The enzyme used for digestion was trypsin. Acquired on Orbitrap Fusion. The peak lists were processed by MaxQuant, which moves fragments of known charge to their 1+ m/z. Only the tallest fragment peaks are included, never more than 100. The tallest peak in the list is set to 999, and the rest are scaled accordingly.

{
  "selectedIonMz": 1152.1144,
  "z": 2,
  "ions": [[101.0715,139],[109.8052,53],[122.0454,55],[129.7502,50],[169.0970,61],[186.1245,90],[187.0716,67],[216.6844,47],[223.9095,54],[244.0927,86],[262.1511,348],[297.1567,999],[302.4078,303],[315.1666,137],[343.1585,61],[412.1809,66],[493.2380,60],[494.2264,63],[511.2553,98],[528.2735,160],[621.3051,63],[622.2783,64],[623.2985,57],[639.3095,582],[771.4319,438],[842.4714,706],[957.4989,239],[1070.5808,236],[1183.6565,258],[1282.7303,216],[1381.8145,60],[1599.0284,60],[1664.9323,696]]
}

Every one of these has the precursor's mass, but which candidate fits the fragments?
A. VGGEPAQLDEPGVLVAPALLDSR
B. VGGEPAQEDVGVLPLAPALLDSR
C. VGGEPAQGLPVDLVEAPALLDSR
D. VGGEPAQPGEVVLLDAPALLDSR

Chosen: D (VGGEPAQPGEVVLLDAPALLDSR). Matches among the b and y ions: 7 for A, 7 for B, 9 for C and 12 for D.

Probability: 0.99
Annotation: 262.1511 is y2, 771.4319 is y7, 842.4714 is y8, 957.4989 is y9, 1070.5808 is y10, 1183.6565 is y11, 1282.7303 is y12, 1381.8145 is y13, 1664.9323 is y16, 343.1585 is b4, 511.2553 is b6, 639.3095 is b7, 493.2380 is b6-H2O, 621.3051 is b7-H2O, 622.2783 is b7-NH3, 186.1245 is a3, 315.1666 is a4, 169.0970 is internal PA, 187.0716 is internal GE, 244.0927 is internal GGE, 297.1567 is internal PAQ, 412.1809 is internal QPGE, 101.0715 is Q immonium